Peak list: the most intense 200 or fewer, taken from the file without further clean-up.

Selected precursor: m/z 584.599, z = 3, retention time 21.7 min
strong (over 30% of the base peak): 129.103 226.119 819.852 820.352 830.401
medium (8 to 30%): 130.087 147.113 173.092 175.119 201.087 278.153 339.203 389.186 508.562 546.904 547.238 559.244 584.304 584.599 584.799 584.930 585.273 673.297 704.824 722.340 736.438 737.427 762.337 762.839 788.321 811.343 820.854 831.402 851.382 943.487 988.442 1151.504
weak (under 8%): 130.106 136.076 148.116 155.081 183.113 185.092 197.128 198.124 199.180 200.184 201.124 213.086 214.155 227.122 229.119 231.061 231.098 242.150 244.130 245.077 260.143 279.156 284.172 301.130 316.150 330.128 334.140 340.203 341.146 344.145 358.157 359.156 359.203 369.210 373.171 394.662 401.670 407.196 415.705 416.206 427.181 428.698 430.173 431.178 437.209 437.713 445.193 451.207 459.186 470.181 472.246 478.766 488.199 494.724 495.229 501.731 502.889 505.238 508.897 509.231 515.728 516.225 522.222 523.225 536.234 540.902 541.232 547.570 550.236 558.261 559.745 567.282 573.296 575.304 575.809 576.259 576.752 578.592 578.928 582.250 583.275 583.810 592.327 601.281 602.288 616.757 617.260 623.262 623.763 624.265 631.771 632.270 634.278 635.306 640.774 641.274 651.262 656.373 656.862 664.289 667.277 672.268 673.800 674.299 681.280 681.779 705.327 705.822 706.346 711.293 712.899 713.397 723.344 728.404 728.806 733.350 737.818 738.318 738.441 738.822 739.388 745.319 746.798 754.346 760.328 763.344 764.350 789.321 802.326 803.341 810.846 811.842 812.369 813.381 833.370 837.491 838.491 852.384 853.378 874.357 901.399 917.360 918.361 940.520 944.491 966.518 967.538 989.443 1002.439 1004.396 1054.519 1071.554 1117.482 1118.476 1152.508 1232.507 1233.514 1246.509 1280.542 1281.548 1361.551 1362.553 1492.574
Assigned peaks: {"147.113": "y(1) +K", "278.153": "y(2) +M", "407.196": "y(3) +E", "522.222": "y(4) +D", "635.306": "y(5) +I", "722.340": "y(6) +S", "851.382": "y(7) +E", "988.442": "y(8) +H", "494.724": "y(8)^2", "1151.504": "y(9) +Y", "576.259": "y(9)^2", "1280.542": "y(10) +E", "640.774": "y(10)^2", "704.824": "y(11)^2 +K", "762.337": "y(12)^2 +D", "508.562": "y(12)^3", "819.852": "y(13)^2 +N[Deamidated]", "546.904": "y(13)^3", "229.119": "b(2) +LN[Deamidated]", "344.145": "b(3) +D", "472.246": "b(4) +K", "601.281": "b(5) +E", "901.399": "b(7) +YH", "451.207": "b(7)^2", "515.728": "b(8)^2 +E", "1117.482": "b(9) +S", "559.244": "b(9)^2", "673.297": "b(11)^2 +ID", "737.818": "b(12)^2 +E", "803.341": "b(13)^2 +M", "129.103": "y(1)-18", "130.087": "y(1)-17", "260.143": "y(2)-18", "389.186": "y(3)-18", "833.370": "y(7)-18", "631.771": "y(10)-18^2", "810.846": "y(13)-18^2", "811.343": "y(13)-17^2", "550.236": "b(9)-18^2", "664.289": "b(11)-18^2", "201.124": "a(2)", "316.150": "a(3)", "573.296": "a(5)", "578.592": "prec-18^3", "584.599": "prec^3", "358.157": "int(IDE)", "359.156": "int(N[Deamidated]DK)", "373.171": "int(DKE)", "430.173": "int(EYH)", "445.193": "int(ESID)", "488.199": "int(N[Deamidated]DKE)", "536.234": "int(DKEY)", "558.261": "int(KEYH)", "136.076": "immonium Y", "130.106": "y(1)-18 13C", "148.116": "y(1) 13C", "279.156": "y(2) 13C", "495.229": "y(8)^2 13C", "508.897": "y(12)^3 13C", "509.231": "y(12)^3 13C2", "516.225": "b(8)^2 13C", "523.225": "y(4) 13C", "547.238": "y(13)^3 13C", "547.570": "y(13)^3 13C2", "559.745": "b(9)^2 13C", "576.752": "y(9)^2 13C", "578.928": "prec-18^3 13C", "584.930": "prec^3 13C", "602.288": "b(5) 13C", "632.270": "y(10)-18^2 13C", "641.274": "y(10)^2 13C", "673.800": "b(11)^2 13C", "674.299": "b(11)^2 13C2", "705.327": "y(11)^2 13C", "705.822": "y(11)^2 13C2", "723.344": "y(6) 13C", "738.318": "b(12)^2 13C", "738.822": "b(12)^2 13C2", "762.839": "y(12)^2 13C", "763.344": "y(12)^2 13C2", "811.842": "y(13)-17^2 13C", "820.352": "y(13)^2 13C", "820.854": "y(13)^2 13C2", "852.384": "y(7) 13C", "853.378": "y(7) 13C2", "989.443": "y(8) 13C", "1118.476": "b(9) 13C", "1152.508": "y(9) 13C", "1281.548": "y(10) 13C"}
ID: LN[Deamidated]DKEYHESIDEMK
Posterior probability: 0.99
Other possibilities: none
Share of listed intensity explained: 50% | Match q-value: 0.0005 | Protein match: Bacterioferritin (GPY51_20890, A0A6L9JWA3) | Position in protein: 40-53 | Measured neutral mass: 1750.775 Da | Order taken from the database: none

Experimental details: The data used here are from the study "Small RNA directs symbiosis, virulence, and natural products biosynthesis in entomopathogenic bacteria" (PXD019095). The sample comes from Photorhabdus laumondii. The proteins underwent trypsin digestion. The mass spectrometer was Q Exactive.